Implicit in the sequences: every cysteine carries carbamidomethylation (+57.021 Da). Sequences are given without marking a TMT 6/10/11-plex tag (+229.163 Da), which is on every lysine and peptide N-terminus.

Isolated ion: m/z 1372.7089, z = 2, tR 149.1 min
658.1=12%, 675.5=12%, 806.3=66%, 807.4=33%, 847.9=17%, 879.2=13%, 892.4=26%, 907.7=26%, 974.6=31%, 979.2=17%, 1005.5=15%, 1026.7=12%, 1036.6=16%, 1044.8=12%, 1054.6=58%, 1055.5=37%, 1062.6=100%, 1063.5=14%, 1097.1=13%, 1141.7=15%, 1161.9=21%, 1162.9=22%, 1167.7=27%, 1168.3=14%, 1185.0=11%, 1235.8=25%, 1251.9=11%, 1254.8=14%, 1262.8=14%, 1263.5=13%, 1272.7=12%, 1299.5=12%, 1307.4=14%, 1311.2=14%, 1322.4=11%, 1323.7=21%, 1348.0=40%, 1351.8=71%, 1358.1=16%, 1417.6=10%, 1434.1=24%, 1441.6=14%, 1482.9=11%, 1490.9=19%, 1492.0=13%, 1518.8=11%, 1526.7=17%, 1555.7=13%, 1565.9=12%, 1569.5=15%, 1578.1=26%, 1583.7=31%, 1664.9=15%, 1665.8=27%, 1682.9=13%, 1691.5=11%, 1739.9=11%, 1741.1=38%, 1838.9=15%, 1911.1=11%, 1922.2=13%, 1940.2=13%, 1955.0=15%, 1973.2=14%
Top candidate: SGETSDTFISDLTVGLGCGQ[Deamidated]LK, probable, 90%
Modified residues: deamidation on Q20 | Chemical formula: C112[13C]8H196N26[15N]2O42S | Monoisotopic mass: 2743.3992 Da | Precursor mass error: +1.5 ppm | Cleavages seen: 10 of 21 | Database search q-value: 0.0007 | Protein: phosphopyruvate hydratase (PAPYR_1396, A0SNX4) | Protein positions: 377-398 | Neutral mass: 2743.403 Da
Labelled peaks: 675.5 is y4 | 806.3 is b6 | 807.4 is b6 isotope | 892.4 is y6 | 1005.5 is y7 | 1036.6 is b8-H2O | 1054.6 is b8 | 1055.5 is b8 isotope | 1062.6 is y8 | 1063.5 is y8 isotope | 1161.9 is y9 | 1167.7 is b9 | 1254.8 is b10 | 1262.8 is y10 | 1351.8 is b11-H2O | 1482.9 is b12 | 1490.9 is y12 | 1492.0 is y12 isotope | 1565.9 is b13-H2O | 1578.1 is y13 | 1583.7 is b13 | 1664.9 is b14-H2O | 1682.9 is b14 | 1739.9 is b15

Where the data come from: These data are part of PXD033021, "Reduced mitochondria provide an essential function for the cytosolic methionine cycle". The sample was sourced from Paratrimastix pyriformis. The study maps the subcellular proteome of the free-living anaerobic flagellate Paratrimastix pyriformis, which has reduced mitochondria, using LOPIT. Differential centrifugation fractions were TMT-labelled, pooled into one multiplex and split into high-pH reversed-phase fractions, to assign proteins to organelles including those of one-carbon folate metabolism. Recorded for this sample: material: cells; tmt channels: differential centrifugation subcellular fractions (LOPIT). Cleaved with trypsin. The instrument in this experiment was Orbitrap Fusion; ions were fragmented by CID. The fragment scans are low resolution (about ±0.5 m/z).